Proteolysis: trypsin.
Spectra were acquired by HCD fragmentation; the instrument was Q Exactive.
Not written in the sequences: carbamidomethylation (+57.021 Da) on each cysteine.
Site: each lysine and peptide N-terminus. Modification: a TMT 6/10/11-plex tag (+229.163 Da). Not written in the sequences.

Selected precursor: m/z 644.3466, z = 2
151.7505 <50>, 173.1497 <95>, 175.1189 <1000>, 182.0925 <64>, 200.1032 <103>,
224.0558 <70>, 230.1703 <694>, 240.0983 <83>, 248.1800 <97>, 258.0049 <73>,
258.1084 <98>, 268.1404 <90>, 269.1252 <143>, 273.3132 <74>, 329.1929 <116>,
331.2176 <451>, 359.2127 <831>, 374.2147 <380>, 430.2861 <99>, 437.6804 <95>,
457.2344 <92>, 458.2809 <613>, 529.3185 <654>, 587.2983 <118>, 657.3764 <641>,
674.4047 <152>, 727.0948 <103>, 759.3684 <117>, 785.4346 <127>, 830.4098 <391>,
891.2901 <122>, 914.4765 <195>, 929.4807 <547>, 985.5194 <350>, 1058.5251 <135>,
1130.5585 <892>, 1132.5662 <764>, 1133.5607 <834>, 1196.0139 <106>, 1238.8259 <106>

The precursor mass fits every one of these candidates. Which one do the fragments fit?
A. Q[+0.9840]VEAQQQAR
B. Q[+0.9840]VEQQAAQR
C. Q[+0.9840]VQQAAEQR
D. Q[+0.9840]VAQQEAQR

D, sequence Q[+0.9840]VAQQEAQR.

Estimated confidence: 99%
Fragment annotation: 175.12 y1 | 374.21 y3 | 759.37 y6 | 830.41 y7 | 929.48 y8 | 359.21 b1 | 458.28 b2 | 529.32 b3 | 657.38 b4 | 785.43 b5 | 914.48 b6 | 985.52 b7 | 331.22 a1 | 430.29 a2 | 200.10 int. AQ | 240.10 int. QE-H2O | 258.11 int. QE | 230.17 tag ion